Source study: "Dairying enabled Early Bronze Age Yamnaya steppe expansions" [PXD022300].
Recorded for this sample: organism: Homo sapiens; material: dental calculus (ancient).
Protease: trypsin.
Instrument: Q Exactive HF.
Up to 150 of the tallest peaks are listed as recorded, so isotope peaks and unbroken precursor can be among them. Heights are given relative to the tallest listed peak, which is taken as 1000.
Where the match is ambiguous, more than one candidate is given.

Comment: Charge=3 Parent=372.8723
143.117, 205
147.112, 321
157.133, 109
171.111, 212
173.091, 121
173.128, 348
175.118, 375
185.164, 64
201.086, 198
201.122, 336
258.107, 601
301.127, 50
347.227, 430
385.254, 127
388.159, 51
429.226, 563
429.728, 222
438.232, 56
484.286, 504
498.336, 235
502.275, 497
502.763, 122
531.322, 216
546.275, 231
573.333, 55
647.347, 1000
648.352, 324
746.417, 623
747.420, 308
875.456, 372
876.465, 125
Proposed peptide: LGAEVYHSLK, probability 99%
Molecular formula: C51H81N13O15; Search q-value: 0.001; Observed mass: 1115.595 Da; Order not shown by the fragments: L1-G2, S8-L9
Ion assignments: y1 = 147.112 | y3 = 347.227 | y4 = 484.286 | y5 = 647.347 | y6 = 746.417 | y7 = 875.456 | y7^2+ = 438.232 | b2 = 171.111 | y7-H2O^2+ = 429.226 | a2 = 143.117 | AE-CO internal = 173.091 | SL-CO internal = 173.128 | AE internal = 201.086 | SL internal = 201.122 | GAE internal = 258.107 | YH internal = 301.127 | YHS internal = 388.159 | y7-H2O^2+ isotope = 429.728 | y5 isotope = 648.352 | y6 isotope = 747.420 | y7 isotope = 876.465